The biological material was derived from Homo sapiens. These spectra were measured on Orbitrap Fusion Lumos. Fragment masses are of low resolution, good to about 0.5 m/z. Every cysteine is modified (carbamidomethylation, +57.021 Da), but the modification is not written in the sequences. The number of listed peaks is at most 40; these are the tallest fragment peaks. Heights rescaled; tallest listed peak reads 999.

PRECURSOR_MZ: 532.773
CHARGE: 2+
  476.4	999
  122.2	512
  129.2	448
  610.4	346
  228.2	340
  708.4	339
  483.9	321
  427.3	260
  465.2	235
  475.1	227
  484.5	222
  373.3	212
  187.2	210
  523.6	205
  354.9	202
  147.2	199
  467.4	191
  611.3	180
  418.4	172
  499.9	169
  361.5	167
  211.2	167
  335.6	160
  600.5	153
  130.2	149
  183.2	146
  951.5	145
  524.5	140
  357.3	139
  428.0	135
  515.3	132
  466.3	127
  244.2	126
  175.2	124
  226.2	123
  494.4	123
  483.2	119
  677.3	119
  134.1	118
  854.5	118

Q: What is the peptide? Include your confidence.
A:
  ENLLAPT[+79.9663]VK: 85%
  IPS[+79.9663]SPDLKK: 5%

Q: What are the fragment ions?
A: 129.2: y1-18; 610.4: y6-98; 228.2: y2-18; 708.4: y6; 483.9: precursor-98^2; 427.3: y3; 354.9: y6^2; 147.2: y1; 611.3: y6-98 isotope; 357.3: b3; 244.2: b2; 226.2: b2-18

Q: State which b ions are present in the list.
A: b2 and b3.

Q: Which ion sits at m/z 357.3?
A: m/z 357.3 represents b3, namely the first 3 residues (ENL), charge 1+.

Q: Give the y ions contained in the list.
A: y1, y3 and y6.